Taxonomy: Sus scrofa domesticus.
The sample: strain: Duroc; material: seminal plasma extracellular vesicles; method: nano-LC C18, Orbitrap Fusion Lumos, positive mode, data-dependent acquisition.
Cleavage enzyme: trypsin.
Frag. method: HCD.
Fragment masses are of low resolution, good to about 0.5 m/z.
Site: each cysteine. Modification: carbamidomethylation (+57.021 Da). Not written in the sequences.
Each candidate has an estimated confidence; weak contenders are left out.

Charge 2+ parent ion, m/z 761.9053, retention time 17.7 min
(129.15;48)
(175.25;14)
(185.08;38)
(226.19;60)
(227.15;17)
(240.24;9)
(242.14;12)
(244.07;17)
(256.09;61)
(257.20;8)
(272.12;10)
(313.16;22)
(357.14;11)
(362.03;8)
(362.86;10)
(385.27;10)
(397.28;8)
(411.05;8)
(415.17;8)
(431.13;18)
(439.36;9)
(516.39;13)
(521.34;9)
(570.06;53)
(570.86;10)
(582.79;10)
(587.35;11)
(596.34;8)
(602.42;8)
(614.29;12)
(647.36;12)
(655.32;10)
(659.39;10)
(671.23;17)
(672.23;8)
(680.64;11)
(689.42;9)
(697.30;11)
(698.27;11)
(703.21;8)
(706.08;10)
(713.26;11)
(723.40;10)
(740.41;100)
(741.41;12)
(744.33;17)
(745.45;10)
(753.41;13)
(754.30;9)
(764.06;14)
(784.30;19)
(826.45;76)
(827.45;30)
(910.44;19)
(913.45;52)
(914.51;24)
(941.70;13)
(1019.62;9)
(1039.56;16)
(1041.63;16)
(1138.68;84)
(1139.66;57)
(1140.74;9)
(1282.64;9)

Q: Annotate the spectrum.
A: y1 +R at 175.25, y6 at 516.39, y7 +A at 587.35, y10 +PAA at 826.45, y11 +S at 913.45, y12 +K at 1041.63, y12^2 at 521.34, y13 +P at 1138.68, y13^2 at 570.06, b2 +[Acetyl]-AA at 185.08, b3 +A at 256.09, b4 +E at 385.27, b7 +PKS at 697.30, a4 at 357.14, y10 iso1 at 827.45, y11 iso1 at 914.51, y13 iso1 at 1139.66

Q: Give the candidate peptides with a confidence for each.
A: [Acetyl]-AAAEPKSPAAAGAAAAR (0.99)

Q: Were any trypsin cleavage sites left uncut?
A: 1, after K6.